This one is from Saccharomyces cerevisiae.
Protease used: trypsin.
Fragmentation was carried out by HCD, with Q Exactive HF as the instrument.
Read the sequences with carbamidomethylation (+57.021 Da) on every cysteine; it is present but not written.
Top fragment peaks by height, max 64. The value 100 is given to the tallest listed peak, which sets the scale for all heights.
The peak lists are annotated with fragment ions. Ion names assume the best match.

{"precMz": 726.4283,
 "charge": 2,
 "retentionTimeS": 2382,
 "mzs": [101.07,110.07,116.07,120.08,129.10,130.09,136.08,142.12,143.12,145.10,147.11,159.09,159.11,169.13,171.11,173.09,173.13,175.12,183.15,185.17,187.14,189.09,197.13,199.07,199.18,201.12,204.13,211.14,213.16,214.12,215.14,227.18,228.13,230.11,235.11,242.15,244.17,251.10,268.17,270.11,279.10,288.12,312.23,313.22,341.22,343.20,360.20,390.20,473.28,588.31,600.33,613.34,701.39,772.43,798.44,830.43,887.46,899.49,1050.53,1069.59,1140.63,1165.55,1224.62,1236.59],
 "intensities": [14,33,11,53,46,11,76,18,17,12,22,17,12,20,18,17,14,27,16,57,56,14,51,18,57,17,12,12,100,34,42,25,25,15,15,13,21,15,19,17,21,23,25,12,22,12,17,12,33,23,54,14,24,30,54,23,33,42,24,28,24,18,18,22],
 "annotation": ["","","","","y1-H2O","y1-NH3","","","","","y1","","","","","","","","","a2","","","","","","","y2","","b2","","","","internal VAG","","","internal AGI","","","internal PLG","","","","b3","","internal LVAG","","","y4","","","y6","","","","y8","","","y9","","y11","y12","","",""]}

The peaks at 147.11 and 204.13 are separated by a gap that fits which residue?
Between the peaks lies a gap of 57.02, matching glycine (G), for which the residue mass is 57.02.

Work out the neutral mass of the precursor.
Mass (neutral) 1450.842 Da, computed as (m/z − 1.00728) × 2.

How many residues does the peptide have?
Residue count: 15.

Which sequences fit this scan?
VLVAGITPTPLGEGK (prob. 0.99)

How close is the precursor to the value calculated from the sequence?
A theoretical m/z of 726.4270 puts the error at +1.7 ppm.

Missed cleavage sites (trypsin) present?
Zero missed sites.